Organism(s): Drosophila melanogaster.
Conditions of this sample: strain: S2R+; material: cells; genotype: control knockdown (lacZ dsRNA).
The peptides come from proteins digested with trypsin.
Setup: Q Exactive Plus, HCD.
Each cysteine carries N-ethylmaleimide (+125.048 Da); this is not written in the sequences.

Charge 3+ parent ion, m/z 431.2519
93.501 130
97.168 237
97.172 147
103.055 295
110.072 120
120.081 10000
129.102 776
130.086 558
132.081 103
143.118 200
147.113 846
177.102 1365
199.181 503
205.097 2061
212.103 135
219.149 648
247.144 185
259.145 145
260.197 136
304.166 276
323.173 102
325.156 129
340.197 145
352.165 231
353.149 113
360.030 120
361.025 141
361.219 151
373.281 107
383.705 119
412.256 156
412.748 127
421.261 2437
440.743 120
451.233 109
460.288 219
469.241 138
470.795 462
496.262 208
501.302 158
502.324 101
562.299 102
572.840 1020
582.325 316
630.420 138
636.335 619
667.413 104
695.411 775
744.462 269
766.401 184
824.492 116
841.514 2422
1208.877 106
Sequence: FGFVPNKELIK
Conf.: very strong, 99%
Modified residues: none | Calculated mass: 1290.7336 Da | Precursor error: +0.2 ppm | Cleavages seen: 10 of 10 | Order not fixed by the main ion series: none
Fragment assignments:
- 120.081: imm. F
- 421.261: y7++
- 841.514: y7
- 205.097: b2
- 177.102: a2
- 572.840: y10++
- 147.113: y1
- 129.102: y1-H2O
- 695.411: int. PNKELI
- 219.149: int. FV-CO
- 130.086: y1-NH3
- 470.795: y8++
- 582.325: int. PNKEL
- 304.166: int. GFV
- 744.462: y6
- 352.165: b3
- 247.144: int. FV
- 412.256: y7-H2O++
- 340.197: int. PNK
- 630.420: y5
- 469.241: int. PNKE
- 260.197: y2
- 212.103: int. PN
- 412.748: y7-NH3++
- 824.492: y7-NH3
- 451.233: b4
- 373.281: y3
- 502.324: y4